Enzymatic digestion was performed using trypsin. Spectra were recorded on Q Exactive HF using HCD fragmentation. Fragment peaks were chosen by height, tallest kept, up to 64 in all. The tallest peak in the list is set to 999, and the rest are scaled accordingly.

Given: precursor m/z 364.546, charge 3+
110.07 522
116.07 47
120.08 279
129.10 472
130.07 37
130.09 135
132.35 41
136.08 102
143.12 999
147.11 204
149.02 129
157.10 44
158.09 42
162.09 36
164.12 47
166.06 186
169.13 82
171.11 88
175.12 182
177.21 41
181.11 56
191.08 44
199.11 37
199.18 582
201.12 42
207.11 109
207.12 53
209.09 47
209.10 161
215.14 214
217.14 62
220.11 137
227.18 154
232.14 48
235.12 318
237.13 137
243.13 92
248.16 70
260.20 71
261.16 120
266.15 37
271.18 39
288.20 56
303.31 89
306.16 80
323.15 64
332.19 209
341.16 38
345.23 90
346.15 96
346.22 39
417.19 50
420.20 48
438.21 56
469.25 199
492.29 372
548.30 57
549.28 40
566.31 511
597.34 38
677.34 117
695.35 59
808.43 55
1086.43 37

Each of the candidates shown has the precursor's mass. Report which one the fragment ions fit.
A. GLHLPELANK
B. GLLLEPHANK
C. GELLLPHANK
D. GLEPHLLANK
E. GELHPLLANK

The answer is B, GLLLEPHANK. Matched b and y fragment ions: 4 for A, 8 for B, 5 for C, 4 for D and 3 for E.

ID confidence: 0.99
Peak assignments: imm H at 110.07, y1-H2O at 129.10, y1-NH3 at 130.09, a2 at 143.12, y1 at 147.11, b2 at 171.11, y2 at 261.16, int. PHA at 306.16, int. HAN at 323.15, y3 at 332.19, int. PHAN at 420.20, y4 at 469.25, y5-NH3 at 549.28, y5 at 566.31, y6-H2O at 677.34, y6 at 695.35, y7 at 808.43